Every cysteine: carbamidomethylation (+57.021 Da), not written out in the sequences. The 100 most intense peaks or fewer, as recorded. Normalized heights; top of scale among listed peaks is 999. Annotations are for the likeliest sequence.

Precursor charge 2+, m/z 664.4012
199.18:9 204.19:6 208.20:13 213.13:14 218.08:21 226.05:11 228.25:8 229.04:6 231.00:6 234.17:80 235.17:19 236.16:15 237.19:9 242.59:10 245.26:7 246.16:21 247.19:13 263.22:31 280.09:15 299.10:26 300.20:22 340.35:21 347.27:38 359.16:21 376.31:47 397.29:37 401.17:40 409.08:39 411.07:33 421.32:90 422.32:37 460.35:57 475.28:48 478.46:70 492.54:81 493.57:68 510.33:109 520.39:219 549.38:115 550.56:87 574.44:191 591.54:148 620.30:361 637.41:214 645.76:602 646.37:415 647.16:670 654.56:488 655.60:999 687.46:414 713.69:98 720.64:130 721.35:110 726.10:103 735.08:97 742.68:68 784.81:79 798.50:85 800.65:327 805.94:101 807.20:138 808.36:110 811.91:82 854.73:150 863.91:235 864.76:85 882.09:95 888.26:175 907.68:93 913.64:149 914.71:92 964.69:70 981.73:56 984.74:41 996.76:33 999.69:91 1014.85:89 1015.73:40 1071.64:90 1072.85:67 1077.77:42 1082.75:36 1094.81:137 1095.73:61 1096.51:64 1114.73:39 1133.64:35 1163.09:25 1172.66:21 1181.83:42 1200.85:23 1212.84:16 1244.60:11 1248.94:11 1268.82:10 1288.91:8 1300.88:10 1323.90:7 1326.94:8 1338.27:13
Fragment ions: prec-H2O++ 655.60; y6 687.46; y7 800.65; y5 574.44; y8 913.64; b11 1094.81; b6-H2O 510.33; y8 isotope 914.71; y10 1071.64; y9 1014.85; y2 234.17; b10-NH3 964.69; b11 isotope 1095.73; y4 460.35; b10 981.73; b11-NH3 1077.77; y9 isotope 1015.73; y3 347.27; b5-H2O 397.29; y9-H2O 996.76
Suggested sequence: AGQGTLILNILSK (firm)
Modified residues: none | Formula: C59H106N16O18 | Backbone bonds with an ion: 9 of 12 | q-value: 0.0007

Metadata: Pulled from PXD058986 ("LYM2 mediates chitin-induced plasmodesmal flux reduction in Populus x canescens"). Biological source: Populus tremula x Populus alba. Sample details: strain: INRA 717-1B4; material: leaf; extract: chitin bead affinity pull-down, SDS-PAGE gel slice in-gel tryptic digest. Proteins were cut into peptides with trypsin. Instrument used: LTQ Orbitrap Velos. The fragment scans are low resolution (about ±0.5 m/z).